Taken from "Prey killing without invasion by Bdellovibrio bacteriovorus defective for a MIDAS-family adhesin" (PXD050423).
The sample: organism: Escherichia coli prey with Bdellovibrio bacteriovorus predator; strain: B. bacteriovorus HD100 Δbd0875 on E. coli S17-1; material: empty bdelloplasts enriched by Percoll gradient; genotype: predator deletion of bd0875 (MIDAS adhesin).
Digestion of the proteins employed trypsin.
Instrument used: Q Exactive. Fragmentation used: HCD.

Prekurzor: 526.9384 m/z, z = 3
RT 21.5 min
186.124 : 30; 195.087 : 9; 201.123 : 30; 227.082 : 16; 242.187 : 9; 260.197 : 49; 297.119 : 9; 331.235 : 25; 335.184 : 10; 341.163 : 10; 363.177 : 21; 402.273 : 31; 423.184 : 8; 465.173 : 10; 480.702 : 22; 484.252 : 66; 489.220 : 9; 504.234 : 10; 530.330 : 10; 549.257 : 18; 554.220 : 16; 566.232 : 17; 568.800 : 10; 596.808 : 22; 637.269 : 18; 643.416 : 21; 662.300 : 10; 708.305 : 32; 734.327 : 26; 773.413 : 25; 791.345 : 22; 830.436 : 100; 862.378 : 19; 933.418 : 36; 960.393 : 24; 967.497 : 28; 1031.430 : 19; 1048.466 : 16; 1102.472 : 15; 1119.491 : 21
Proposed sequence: SLWGPAHGGANEAALK
Confidence: high
Mods: none; Molecular formula: C70H107N21O21; Theoretical neutral mass: 1577.7950 Da; Precursor error: -1.1 ppm; Explained intensity: 47%; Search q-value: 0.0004; Observed mass: 1577.793 Da; Cleavage: one end was not made by the enzyme; Order not shown by the fragments: S1-L2, G4-A6, G9-E12, L15-K16
Identified fragments: 260.20 y2 +LK | 331.24 y3 +A | 402.27 y4 +A | 773.41 y8 | 830.44 y9 +G | 967.50 y10 +H | 484.25 y10^2 | 596.81 y13^2 +GPA | 201.12 b2 +SL | 242.19 y2-H2O | 195.09 internal HG | 341.16 internal WGP | 363.18 internal GPAH